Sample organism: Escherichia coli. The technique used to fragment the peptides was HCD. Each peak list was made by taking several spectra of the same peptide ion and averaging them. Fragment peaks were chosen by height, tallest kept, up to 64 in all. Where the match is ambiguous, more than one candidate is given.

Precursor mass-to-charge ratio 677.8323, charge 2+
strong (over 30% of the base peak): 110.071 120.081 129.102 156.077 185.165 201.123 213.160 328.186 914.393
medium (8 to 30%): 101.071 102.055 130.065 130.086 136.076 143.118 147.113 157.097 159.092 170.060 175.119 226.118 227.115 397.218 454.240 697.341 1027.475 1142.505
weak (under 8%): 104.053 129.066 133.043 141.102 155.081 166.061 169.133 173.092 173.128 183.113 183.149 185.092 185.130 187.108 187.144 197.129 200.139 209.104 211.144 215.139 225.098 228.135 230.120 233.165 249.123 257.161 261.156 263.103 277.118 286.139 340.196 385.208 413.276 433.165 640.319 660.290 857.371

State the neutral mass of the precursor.
It is 1353.650 Da, since (m/z − 1.00728) × 2 gives that value.

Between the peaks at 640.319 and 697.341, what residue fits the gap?
Delta = 57.022; match: glycine (G) (residue mass 57.021).

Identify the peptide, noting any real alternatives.
VLDIGC[Carbamidomethyl]GWGGLAH [99%]

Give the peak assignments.
185.17 (a2), 328.19 (b3), 156.08 (y1), 110.07 (imm(H)), 213.16 (b2), 914.39 (y9), 227.12 (y2), 454.24 (y5), 697.34 (y7), 1142.51 (y11), 159.09 (imm(W)), 397.22 (y4), 1027.48 (y10), 857.37 (y8), 228.14 (int. GGL), 640.32 (y6), 209.10 (y2-H2O), 133.04 (imm(C(cam))), 340.20 (y3), 286.14 (int. DIG), 185.13 (int. LA)

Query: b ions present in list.
b2 and b3.